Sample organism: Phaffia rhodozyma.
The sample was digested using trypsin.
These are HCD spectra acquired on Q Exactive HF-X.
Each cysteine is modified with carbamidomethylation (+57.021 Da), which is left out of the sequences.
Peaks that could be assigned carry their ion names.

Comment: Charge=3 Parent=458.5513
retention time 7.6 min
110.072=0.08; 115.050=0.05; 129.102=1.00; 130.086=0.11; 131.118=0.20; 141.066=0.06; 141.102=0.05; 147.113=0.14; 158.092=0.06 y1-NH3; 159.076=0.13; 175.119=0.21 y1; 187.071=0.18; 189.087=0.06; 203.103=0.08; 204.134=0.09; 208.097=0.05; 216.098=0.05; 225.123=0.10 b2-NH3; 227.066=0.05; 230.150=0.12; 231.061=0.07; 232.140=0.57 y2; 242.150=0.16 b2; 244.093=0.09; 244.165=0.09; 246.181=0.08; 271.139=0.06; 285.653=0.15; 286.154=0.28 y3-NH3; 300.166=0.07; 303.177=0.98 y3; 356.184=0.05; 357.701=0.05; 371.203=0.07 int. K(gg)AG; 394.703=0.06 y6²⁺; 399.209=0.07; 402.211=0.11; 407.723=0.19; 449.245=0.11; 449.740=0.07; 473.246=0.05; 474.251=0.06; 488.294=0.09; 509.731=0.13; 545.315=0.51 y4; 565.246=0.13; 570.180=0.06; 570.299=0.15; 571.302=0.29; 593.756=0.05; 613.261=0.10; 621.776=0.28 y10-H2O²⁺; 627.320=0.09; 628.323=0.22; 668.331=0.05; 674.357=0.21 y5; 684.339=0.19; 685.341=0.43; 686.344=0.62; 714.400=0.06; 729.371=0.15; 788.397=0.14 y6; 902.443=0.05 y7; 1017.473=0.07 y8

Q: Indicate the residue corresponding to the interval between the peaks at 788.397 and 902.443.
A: They sit 114.046 apart, and that matches asparagine (N) (residue mass 114.043).

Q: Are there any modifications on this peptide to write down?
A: Reportable modification: yes; a diglycine remnant of ubiquitin on K8.

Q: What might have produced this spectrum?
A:
#1 IQDDNNEK(gg)AGR (prob. 99%)

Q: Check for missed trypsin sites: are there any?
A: No site was missed.

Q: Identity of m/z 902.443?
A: m/z 902.443 is due to y7, that is, the last 7 residues (NNEKAGR), charge 1+.

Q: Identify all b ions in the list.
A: b2.

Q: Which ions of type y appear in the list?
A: y1, y2, y3, y4, y5, y6, y7 and y8.